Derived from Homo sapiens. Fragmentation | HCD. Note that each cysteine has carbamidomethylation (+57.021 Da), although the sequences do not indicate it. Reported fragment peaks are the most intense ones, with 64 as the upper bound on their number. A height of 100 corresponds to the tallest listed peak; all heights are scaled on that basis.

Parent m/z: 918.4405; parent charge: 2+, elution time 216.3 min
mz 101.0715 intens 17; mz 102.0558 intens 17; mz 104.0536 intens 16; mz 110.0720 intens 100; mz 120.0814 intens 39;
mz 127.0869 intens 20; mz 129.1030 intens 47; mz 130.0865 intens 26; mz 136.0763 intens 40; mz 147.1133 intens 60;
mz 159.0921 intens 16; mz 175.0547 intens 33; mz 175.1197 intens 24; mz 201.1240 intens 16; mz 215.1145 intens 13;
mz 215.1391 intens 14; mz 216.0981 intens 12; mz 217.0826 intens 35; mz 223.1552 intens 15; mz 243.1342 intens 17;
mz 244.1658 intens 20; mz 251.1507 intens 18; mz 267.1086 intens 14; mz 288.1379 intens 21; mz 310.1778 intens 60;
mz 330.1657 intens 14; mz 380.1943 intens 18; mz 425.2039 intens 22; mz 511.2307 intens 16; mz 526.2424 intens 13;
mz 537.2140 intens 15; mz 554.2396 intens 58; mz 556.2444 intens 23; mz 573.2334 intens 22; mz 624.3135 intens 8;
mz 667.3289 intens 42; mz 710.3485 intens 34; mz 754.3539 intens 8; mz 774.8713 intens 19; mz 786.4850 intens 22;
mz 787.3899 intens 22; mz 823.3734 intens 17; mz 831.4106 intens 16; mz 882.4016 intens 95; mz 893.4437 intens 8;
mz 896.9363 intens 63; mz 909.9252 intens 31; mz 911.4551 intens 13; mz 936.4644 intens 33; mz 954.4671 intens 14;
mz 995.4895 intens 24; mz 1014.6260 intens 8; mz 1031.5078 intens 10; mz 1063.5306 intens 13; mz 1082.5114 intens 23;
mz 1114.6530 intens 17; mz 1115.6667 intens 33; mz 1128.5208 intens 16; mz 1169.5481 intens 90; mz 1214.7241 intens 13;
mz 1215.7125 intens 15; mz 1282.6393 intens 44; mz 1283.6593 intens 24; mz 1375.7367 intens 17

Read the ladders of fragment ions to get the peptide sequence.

Precursor m/z 918.4405, charge 2+, neutral mass 1834.866 Da.

y ladder from the C-terminus, baseline water + proton = 19.018:
y1 147.1133: +128.0955 = K
y2 310.1778: +163.0645 = Y
y3 425.2039: +115.0261 = D
y4 556.2444: +131.0405 = M
y? 882.4016: +326.1572 = a gap that this step does not resolve
y? 995.4895: +113.0879 = L/I
y? 1082.5114: +87.0219 = S
y? 1169.5481: +87.0367 = S
y? 1282.6393: +113.0912 = L/I
From the end of the y ladder to the whole peptide (MH+): 553.23 = a gap that this step does not resolve

Reading from the N-terminal end, the b series starts at a proton (1.007):
b? 175.0547: +174.0474 = a mass that would fit S + S
b? 288.1379: +113.0832 = L/I
b? 554.2396: +266.1017 = perhaps E + H (order unknown)
b? 667.3289: +113.0893 = L/I
b? 754.3539: +87.0250 = S
b? 954.4671: +200.1132 = perhaps L/I + S, or T + V (order unknown)

From these steps alone: <gap 174.0474>L<gap 266.1017>LSSL<gap 326.1572>MDYK. Mass does not tell L from I, so L stands for either.

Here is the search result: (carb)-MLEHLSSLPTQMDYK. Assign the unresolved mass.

(carb)-M weighs 174.046, for the gap of 174.0474.
EH weighs 266.102, for the gap of 266.1017.
PTQ weighs 326.159, for the gap of 326.1572.
Calculated mass 1834.859 Da; observed 1834.866 Da.

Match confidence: firm, 99%
Fragment matches:
147.1133,y1
310.1778,y2
425.2039,y3
556.2444,y4
882.4016,y7
995.4895,y8
1082.5114,y9
1169.5481,y10
1282.6393,y11
710.3485,y12^2+
774.8713,y13^2+
831.4106,y14^2+
175.0547,b1
288.1379,b2
554.2396,b4
667.3289,b5
754.3539,b6
954.4671,b8
129.1030,y1-18
130.0865,y1-17
823.3734,b7-18
936.4644,b8-18
526.2424,a4
909.9252,precursor-17^2+
201.1240,int. LS
215.1391,int. LE-28
223.1552,int. HL-28
243.1342,int. LE
251.1507,int. HL
267.1086,int. EH
380.1943,int. LEH
573.2334,int. PTQMD
101.0715,imm. Q
102.0558,imm. E
104.0536,imm. M
110.0720,imm. H
136.0763,imm. Y